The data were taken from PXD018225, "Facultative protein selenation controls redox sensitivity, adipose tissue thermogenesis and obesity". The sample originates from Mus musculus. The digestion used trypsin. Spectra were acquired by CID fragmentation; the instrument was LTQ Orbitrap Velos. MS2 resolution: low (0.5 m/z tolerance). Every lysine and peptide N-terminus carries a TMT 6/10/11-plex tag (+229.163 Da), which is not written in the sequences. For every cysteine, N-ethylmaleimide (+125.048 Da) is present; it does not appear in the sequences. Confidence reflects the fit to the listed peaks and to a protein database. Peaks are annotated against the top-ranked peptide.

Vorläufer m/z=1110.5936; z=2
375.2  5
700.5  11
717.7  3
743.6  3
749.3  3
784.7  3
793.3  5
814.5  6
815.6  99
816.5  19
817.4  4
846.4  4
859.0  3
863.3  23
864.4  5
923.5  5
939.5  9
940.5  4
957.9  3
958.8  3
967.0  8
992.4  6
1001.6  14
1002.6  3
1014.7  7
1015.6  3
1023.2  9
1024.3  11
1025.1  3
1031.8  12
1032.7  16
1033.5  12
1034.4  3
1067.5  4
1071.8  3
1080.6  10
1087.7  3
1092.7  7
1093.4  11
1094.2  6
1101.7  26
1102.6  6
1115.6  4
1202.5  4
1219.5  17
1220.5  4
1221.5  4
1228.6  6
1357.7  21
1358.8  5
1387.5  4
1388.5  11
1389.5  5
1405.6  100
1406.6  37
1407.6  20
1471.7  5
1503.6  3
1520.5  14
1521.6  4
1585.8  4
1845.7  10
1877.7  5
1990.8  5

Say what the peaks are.
375.2,y3 +SLR
749.3,y6 +NME
863.3,y7 +N
992.4,y8 +E
1219.5,y10 +NL
1405.6,y12 +GE
1520.5,y13 +D
1877.7,y14 +K
939.5,y14 2+
700.5,b2 +LK
815.6,b3 +D
1001.6,b5 +GE
1115.6,b6 +N
1228.6,b7 +L
1357.7,b8 +E
1471.7,b9 +N
1585.8,b10 +N
1845.7,b12 +ME
846.4,y7-NH3
1202.5,y10-NH3
1387.5,y12-H2O
1388.5,y12-NH3
1503.6,y13-NH3
1101.7,precursor-H2O 2+
816.5,b3 isotope
864.4,y7 isotope
1002.6,b5 isotope
1220.5,y10 isotope
1358.8,b8 isotope
1389.5,y12-NH3 isotope
1406.6,y12 isotope
1521.6,y13 isotope

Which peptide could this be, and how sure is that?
{"LKDGENLENNMESLR": "very strong"}

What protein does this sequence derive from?
Ras GTPase-activating protein 3 (Rasa3, Q60790), residues 417 to 431.

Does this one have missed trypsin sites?
Yes; the enzyme missed 1, after K2.

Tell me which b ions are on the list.
b2, b3, b5, b6, b7, b8, b9, b10 and b12.